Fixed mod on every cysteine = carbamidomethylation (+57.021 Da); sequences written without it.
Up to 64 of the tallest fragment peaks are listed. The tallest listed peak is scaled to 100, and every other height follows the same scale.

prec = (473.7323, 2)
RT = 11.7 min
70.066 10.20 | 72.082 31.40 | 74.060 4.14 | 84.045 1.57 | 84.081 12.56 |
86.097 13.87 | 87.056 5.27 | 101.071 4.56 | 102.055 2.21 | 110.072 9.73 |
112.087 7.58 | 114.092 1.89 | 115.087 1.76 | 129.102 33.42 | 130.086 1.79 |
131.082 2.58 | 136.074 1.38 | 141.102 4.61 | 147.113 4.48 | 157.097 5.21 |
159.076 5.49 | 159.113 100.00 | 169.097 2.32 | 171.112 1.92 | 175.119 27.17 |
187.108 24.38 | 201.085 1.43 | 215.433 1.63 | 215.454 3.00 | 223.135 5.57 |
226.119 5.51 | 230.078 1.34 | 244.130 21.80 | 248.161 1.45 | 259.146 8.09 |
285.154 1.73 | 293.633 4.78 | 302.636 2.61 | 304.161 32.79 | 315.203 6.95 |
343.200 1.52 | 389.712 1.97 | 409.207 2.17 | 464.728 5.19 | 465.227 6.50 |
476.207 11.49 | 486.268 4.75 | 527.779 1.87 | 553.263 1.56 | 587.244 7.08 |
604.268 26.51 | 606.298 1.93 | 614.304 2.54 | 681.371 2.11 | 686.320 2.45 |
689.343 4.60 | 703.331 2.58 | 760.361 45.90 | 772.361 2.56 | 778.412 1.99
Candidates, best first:
- SVGVQGDER, firm, 99%
Formula: C37H63N13O16
Theoretical neutral mass: 945.4516 Da
Error: -1.6 ppm
Matched intensity: 77%
Bond coverage: 6 of 8
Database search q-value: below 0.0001
From protein: GMP synthase [glutamine-hydrolyzing] (guaA, Q0RRK6)
Residues: 493-501
Taxon: Frankia alni
Precursor neutral mass: 945.450 Da
Stretches of unproven order: S1-V2, G6-D7
Peaks accounted for:
Imm-V: 72.082
Imm-E-H2O: 84.045
Imm-Q: 101.071
Imm-E: 102.055
Imm-R-NH3: 112.087
VG-CO internal: 129.102
VG internal: 157.097
a2+: 159.113
b2-H2O+: 169.097
y1+: 175.119
b2+: 187.108
b3-H2O+: 226.119
b3+: 244.130
GVQ internal: 285.154
y5-H2O++: 293.633
y5++: 302.636
y2+: 304.161
a4+: 315.203
b4+: 343.200
prec-H2O++: 464.728
prec-NH3++: 465.227
y4+: 476.207
y5-NH3+: 587.244
y5+: 604.268
y6-NH3+: 686.320
y6+: 703.331
y7+: 760.361
b8+: 772.361

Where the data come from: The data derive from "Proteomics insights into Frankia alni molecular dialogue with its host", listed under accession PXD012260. Biological source: Frankia alni ACN14a. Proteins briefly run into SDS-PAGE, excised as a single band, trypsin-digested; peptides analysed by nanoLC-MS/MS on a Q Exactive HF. Recorded for this sample: strain: ACN14a. Digested with trypsin.